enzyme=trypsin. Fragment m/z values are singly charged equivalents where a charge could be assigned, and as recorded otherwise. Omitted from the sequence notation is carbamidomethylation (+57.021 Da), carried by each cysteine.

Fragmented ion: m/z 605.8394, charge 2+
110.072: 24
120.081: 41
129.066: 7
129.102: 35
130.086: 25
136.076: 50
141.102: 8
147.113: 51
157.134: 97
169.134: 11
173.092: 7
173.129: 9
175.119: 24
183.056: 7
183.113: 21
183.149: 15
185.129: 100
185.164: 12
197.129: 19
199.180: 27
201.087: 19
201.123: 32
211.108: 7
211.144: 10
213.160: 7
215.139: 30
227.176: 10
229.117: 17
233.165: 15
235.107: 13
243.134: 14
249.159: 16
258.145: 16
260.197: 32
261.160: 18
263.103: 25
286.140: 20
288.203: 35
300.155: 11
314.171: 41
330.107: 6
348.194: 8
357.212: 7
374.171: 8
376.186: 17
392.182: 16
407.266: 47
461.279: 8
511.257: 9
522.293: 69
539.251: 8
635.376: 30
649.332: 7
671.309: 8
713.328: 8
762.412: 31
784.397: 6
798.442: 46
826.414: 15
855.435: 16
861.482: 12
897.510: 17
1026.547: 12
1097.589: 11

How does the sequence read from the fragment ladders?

At charge 2+, a precursor m/z of 605.8394 gives a neutral mass of 1209.664 Da.

The y ladder begins at 19.018 (water plus a proton) and is read from the C-terminus:
y1 147.113: +128.095 = K
y2 260.197: +113.084 = L/I
y3 407.266: +147.069 = F
y4 522.293: +115.027 = D
y5 635.376: +113.083 = L/I
y6 798.442: +163.066 = Y
y7 897.510: +99.068 = V
y8 1026.547: +129.037 = E
y9 1097.589: +71.042 = A
Subtracting the last y ion from MH+: 113.08 = L/I

From the N-terminus, the b series, with one proton (1.007) as its origin:
b2 185.129: +184.122 = a mass that would fit A + L/I
b3 314.171: +129.042 = E

Matched to LAEVYLDFIK, 1209.665 Da calc. The steps do not tell L from I, so the letters chosen there are not shown by the ladders.

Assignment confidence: near certain
Assigned peaks: 120.08 imm. F, 129.10 y1-H2O, 130.09 y1-NH3, 136.08 imm. Y, 147.11 y1, 157.13 a2, 173.09 internal AE-CO, 185.13 b2, 201.09 internal AE, 201.12 internal EV-CO, 211.11 internal EV-H2O, 229.12 internal EV, 233.17 internal FI-CO, 235.11 internal DF-CO, 260.20 y2, 261.16 internal FI, 263.10 internal DF, 300.16 internal AEV, 314.17 b3, 374.17 internal EVY-H2O, 376.19 internal LDF, 392.18 internal EVY, 407.27 y3, 522.29 y4, 539.25 internal YLDF, 635.38 y5, 798.44 y6, 897.51 y7, 1026.55 y8, 1097.59 y9